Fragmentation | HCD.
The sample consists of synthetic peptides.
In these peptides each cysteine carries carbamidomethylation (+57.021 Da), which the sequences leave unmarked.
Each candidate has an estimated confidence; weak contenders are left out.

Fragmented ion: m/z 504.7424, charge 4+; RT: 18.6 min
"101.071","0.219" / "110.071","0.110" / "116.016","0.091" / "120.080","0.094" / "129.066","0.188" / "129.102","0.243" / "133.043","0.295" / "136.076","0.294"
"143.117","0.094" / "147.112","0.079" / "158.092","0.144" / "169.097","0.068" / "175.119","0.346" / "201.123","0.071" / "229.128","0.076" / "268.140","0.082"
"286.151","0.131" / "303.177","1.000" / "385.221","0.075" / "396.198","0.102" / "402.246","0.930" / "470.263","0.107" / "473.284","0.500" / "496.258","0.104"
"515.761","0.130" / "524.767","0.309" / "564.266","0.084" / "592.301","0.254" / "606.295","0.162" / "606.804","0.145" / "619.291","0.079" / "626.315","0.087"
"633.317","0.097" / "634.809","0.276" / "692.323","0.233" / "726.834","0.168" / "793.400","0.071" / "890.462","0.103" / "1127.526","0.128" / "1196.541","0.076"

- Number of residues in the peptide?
  Its length is 20 residues.

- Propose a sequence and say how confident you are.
  GAQPGRHSVTGYGDCAVGAR
ID confidence: 99%

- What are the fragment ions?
  * 101.071 = a2
* 110.071 = H immonium
* 129.066 = b2
* 133.043 = C(cam) immonium
* 136.076 = Y immonium
* 158.092 = y1-NH3
* 175.119 = y1
* 201.123 = int(VT)
* 229.128 = a3
* 286.151 = y3-NH3
* 303.177 = y3
* 385.221 = y4-NH3
* 396.198 = b8++
* 402.246 = y4
* 473.284 = y5
* 496.258 = b10++
* 515.761 = b11-H2O++
* 524.767 = b11++
* 606.295 = b12++
* 633.317 = y6
* 634.809 = b13++
* 692.323 = b14++
* 890.462 = b9